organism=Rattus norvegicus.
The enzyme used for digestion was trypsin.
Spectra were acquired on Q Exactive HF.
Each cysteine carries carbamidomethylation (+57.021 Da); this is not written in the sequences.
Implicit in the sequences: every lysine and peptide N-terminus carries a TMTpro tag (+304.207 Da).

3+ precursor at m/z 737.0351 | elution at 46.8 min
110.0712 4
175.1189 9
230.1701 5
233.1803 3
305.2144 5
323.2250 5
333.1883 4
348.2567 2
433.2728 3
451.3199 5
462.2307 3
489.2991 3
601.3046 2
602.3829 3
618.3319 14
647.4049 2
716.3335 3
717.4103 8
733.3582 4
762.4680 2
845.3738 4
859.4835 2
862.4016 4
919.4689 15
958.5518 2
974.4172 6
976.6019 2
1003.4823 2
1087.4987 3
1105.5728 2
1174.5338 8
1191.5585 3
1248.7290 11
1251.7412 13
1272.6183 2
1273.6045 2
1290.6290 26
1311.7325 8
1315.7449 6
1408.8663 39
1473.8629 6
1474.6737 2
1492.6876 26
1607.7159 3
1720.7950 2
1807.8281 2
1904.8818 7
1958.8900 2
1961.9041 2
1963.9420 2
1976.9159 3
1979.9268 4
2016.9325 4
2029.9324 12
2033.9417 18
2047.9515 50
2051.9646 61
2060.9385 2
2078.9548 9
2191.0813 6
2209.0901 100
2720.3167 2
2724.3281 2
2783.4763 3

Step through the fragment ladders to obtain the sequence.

For precursor m/z 737.0351 and charge 3+: neutral mass 2208.083 Da.

y fragments, read from the C-terminus, starting with one water and one proton (19.018):
y1 175.1189: +156.1011 = R
y3 333.1883: +158.0694 = possibly A + S, or G + T (order not shown)
y4 462.2307: +129.0424 = E
y5 618.3319: +156.1012 = R
y6 733.3582: +115.0263 = D
y7 862.4016: +129.0434 = E
y? 1191.5585: +329.1569 = residues left unassigned
y? 1290.6290: +99.0705 = V
y? 1492.6876: +202.0586 = possibly A + M, or D + S (order not shown)
y? 1607.7159: +115.0283 = D
y? 1720.7950: +113.0791 = L/I
y? 1807.8281: +87.0331 = S
From: last y ion; to: whole peptide (MH+); difference: 401.26 = P with the terminal +304.21

With a proton (1.007) as the starting point, the b ladder from the N-terminus reads:
b2 489.2991: +488.2918 = possibly P + S, after taking off the terminal +304.21 (order not shown)
b3 602.3829: +113.0838 = L/I
b4 717.4103: +115.0274 = D
b6 919.4689: +202.0586 = possibly A + M, or D + S (order not shown)
b8 1105.5728: +186.1039 = possibly S + V (order not shown)
b? 1963.9420: +858.3692 = residues left unassigned
Difference between MH+ less water and the last b ion: 227.14 = possibly A + R, or L/I + N, or Q + V (order not shown)

Joining the ladders at b 1105.5728 and y 1191.5585: 87.03 = S
Joining the ladders at b 1105.5728 and y 862.4016: 242.12 = possibly E + L/I (order not shown)
Joining the ladders at b 1963.9420 and y 333.1883: 87.03 = S
Joining the ladders at b 1963.9420 and y 175.1189: 71.04 = A

Sequence with mass gaps: PSLD[gap 202.0586]VS[gap 242.12]EDRESAR. Leu and Ile weigh the same, so both are written L.

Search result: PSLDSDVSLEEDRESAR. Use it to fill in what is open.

Gap 202.0586 -> SD (202.059)
Gap 242.12 -> LE (242.127)
Calculated mass 2208.083 Da; observed 2208.083 Da.

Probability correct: 99%
Ions assigned: 175.1189 y1, 305.2144 tag ion, 333.1883 y3, 462.2307 y4, 489.2991 b2, 601.3046 y5-NH3, 602.3829 b3, 618.3319 y5, 716.3335 y6-NH3, 717.4103 b4, 733.3582 y6, 845.3738 y7-NH3, 862.4016 y7, 919.4689 b6, 974.4172 y8-NH3, 1087.4987 y9-NH3, 1105.5728 b8, 1174.5338 y10-NH3, 1191.5585 y10, 1272.6183 y11-H2O, 1273.6045 y11-NH3, 1290.6290 y11, 1474.6737 y13-H2O, 1492.6876 y13, 1607.7159 y14, 1720.7950 y15, 1807.8281 y16, 1963.9420 b15, 2209.0901 prec